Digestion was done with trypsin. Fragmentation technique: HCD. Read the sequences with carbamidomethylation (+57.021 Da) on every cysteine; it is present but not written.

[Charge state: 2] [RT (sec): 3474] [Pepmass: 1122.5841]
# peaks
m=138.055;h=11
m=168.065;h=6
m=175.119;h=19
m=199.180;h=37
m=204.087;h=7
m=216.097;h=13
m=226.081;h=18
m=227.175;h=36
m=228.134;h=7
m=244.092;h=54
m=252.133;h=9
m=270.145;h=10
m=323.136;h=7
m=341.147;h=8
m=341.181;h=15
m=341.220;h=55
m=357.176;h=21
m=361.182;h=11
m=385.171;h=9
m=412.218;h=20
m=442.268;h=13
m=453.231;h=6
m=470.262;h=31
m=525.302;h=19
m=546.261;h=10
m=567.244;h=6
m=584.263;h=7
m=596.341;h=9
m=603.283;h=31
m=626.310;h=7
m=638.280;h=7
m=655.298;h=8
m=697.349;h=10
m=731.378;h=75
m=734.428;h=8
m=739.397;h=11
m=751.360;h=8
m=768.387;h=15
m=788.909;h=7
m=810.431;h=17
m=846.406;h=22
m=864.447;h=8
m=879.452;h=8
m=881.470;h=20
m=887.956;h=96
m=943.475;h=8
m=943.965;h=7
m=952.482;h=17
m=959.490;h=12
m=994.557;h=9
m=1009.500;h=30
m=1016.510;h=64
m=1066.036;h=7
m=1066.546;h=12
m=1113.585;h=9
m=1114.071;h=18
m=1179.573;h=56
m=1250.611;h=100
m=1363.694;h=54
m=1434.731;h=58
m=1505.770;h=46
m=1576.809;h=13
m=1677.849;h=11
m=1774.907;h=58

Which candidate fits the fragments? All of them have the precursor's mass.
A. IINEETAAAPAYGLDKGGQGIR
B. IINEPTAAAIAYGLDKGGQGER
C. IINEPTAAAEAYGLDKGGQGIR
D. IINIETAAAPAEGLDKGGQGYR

B, namely IINEPTAAAIAYGLDKGGQGER. Per candidate, the matched b and y ions number 9 for A, 28 for B, 18 for C and 9 for D.

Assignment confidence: 99%
Matched peaks: 175.119 y1 +R, 361.182 y3 +GE, 546.261 y5 +GQ, 603.283 y6 +G, 731.378 y7 +K, 846.406 y8 +D, 959.490 y9 +L, 1016.510 y10 +G, 1179.573 y11 +Y, 1250.611 y12 +A, 1363.694 y13 +I, 1434.731 y14 +A, 1505.770 y15 +A, 1576.809 y16 +A, 788.909 y16++, 1677.849 y17 +T, 1774.907 y18 +P, 887.956 y18++, 952.482 y19++ +E, 1009.500 y20++ +N, 1066.036 y21++ +I, 227.175 b2 +II, 341.220 b3 +N, 470.262 b4 +E, 739.397 b7 +PTA, 810.431 b8 +A, 881.470 b9 +A, 994.557 b10 +I, 943.475 y19-H2O++, 943.965 y19-NH3++, 453.231 b4-NH3, 864.447 b9-NH3, 199.180 a2, 442.268 a4, 1113.585 precursor-H2O++, 1114.071 precursor-NH3++, 216.097 internal NE-CO, 226.081 internal NE-H2O, 228.134 internal IN, 244.092 internal NE, 252.133 internal PTA-H2O, 270.145 internal PTA, 323.136 internal NEP-H2O, 341.147 internal NEP, 341.181 internal PTAA, 357.176 internal INE, 412.218 internal PTAAA, 525.302 internal PTAAAI, 1066.546 y21++ isotope